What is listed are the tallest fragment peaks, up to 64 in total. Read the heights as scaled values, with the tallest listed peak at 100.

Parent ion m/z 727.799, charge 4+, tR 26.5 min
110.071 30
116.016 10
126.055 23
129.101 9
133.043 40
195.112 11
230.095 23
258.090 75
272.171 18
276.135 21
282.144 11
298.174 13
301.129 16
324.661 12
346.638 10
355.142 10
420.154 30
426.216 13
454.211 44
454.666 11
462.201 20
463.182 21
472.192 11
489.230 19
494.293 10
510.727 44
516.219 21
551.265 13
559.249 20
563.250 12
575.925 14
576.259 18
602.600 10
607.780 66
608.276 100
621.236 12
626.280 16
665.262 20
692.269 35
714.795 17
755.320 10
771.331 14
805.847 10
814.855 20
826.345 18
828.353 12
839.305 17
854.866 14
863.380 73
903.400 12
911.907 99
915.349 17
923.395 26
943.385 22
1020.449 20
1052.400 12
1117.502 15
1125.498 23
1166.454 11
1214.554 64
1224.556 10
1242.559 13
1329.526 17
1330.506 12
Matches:
* TPDFC[Carbamidomethyl]AM[Oxidation]SC[Carbamidomethyl]PPSLVYNHC[Carbamidomethyl]EHGC[Carbamidomethyl]PR, probability 99%
Modifications: carbamidomethylation on C5, oxidation on M7, carbamidomethylation on C9, carbamidomethylation on C18 and carbamidomethylation on C22
Theoretical neutral mass: 2907.1655 Da
Share of listed intensity explained: 56%
Bonds covered: 16 of 23
Protein: von Willebrand factor (VWF, P04275)
Order not shown by the fragments: T1-C5, S8-C9, G21-C22, P23-R24
Interpreted peaks:
272.171 y2 +PR
489.230 y4 +GC[Carbamidomethyl]
626.280 y5 +H
755.320 y6 +E
915.349 y7 +C[Carbamidomethyl]
1052.400 y8 +H
1166.454 y9 +N
1329.526 y10 +Y
665.262 y10^2
714.795 y11^2 +V
771.331 y12^2 +L
814.855 y13^2 +S
863.380 y14^2 +P
575.925 y14^3
911.907 y15^2 +P
608.276 y15^3
621.236 b5
692.269 b6 +A
839.305 b7 +M[Oxidation]
472.192 y4-NH3
805.847 y13-H2O^2
854.866 y14-NH3^2
903.400 y15-NH3^2
195.112 internal PP
230.095 internal C[Carbamidomethyl]P-CO
258.090 internal C[Carbamidomethyl]P
282.144 internal PPS
298.174 internal PSL
355.142 internal C[Carbamidomethyl]PP
494.293 internal PPSLV
110.071 immonium H
133.043 immonium C(cam)
576.259 y14^3 isotope

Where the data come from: The material is from Homo sapiens. Sample conditions: material: urine; clinical group: healthy; extract: protein fraction (ultrafiltration retentate, digested); fraction: fraction 7-9; method: LC-MS/MS, Q Exactive. The data were collected using HCD fragmentation.